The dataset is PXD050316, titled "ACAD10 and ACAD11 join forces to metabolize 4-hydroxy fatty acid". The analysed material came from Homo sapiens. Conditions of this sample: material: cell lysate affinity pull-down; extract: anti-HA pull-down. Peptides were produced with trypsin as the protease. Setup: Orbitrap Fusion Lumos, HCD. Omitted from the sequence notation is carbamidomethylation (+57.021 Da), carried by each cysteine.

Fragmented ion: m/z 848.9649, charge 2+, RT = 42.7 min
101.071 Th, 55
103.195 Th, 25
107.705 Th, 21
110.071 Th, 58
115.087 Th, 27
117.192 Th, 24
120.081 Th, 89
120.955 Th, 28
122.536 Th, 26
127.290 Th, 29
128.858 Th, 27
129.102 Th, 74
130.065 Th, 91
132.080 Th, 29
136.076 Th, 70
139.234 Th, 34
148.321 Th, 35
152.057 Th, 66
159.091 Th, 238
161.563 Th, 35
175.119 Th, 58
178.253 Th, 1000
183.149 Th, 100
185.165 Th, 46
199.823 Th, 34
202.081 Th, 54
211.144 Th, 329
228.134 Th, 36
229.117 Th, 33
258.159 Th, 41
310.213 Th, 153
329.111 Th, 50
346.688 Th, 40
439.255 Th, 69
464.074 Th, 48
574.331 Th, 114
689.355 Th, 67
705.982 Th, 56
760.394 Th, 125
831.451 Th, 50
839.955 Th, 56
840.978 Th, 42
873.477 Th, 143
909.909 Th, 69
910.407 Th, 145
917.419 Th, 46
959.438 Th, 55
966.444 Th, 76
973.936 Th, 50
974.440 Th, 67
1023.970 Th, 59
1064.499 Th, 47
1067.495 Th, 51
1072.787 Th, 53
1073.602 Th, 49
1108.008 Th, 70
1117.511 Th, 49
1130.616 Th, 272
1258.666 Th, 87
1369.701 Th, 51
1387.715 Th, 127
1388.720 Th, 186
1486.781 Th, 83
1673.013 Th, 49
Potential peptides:
- PLVEQGTVLADIAQSR	0.99
Elemental formula: C73H125N21O25
Monoisotopic mass: 1695.9155 Da
Mass error: -0.2 ppm
Share of listed intensity explained: 38%
Protein's organism: Homo sapiens
Precursor neutral mass: 1695.915 Da
Peak assignments: 211.144 = b2, 1130.616 = y11, 1388.720 = y13 13C, 310.213 = b3, 873.477 = y8, 1387.715 = y13, 760.394 = y7, 574.331 = y5, 183.149 = a2, 1258.666 = y12, 1486.781 = y14, 439.255 = b4, 689.355 = y6, 175.119 = y1, 839.955 = precursor-H2O^2+, 101.071 = imm Q, 1369.701 = y13-H2O, 1073.602 = y10